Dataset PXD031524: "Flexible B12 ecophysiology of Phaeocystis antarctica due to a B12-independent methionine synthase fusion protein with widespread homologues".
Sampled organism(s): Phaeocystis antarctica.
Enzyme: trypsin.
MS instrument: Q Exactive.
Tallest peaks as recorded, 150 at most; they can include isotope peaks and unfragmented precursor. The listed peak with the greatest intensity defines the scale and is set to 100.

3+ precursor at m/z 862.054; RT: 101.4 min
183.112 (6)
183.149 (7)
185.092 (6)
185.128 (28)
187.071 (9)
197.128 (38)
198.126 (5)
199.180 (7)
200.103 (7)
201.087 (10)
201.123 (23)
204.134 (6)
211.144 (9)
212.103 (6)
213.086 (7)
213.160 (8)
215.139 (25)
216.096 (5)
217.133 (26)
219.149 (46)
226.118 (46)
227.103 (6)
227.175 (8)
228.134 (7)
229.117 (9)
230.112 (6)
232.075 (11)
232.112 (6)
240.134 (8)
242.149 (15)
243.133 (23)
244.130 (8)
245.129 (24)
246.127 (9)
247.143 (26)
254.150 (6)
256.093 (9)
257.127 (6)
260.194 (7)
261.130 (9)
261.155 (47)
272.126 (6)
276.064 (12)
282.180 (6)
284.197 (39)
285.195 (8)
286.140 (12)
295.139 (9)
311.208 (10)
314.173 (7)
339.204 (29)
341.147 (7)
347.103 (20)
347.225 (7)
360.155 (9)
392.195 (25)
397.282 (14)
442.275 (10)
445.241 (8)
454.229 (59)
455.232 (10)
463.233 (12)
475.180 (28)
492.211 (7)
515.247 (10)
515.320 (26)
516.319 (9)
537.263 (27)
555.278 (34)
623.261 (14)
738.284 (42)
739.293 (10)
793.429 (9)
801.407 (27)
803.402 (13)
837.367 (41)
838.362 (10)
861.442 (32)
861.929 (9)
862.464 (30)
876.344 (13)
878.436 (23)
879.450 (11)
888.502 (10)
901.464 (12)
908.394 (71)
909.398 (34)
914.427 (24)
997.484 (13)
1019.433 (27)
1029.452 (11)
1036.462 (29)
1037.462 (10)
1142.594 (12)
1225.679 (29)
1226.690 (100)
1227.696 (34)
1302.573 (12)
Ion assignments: 261.16 = y2; 392.20 = y3; 463.23 = y4; 623.26 = y5; 738.28 = y6; 837.37 = y7; 908.39 = y8; 1036.46 = y9; 247.14 = b2; 801.41 = b8; 244.13 = y2-NH3; 1019.43 = y9-NH3; 219.15 = a2; 226.12 = int(PGA); 242.15 = int(GAI); 254.15 = int(VPG); 286.14 = int(AVD); 339.20 = int(PGAI); 347.10 = int(DC(cam)A); 360.16 = int(PFD); 454.23 = int(PGAID); 475.18 = int(PFDD); 555.28 = int(PGAIDT); 455.23 = int(PGAID) iso1; 739.29 = y6 iso1; 909.40 = y8 iso1; 1037.46 = y9 iso1
Hits: {"FVPGAIDTPFDDC(cam)LQAVDC(cam)AMNK": "very likely"}
Formula: C111H170N28O37S3
Calculated monoisotopic mass: 2583.1444 Da
Share of listed intensity explained: 42%
Source protein: DUF305 domain-containing protein (PANT1444_LOCUS1971, A0A7S0DZK3)
Residues: 286-308
Measured neutral mass: 2583.140 Da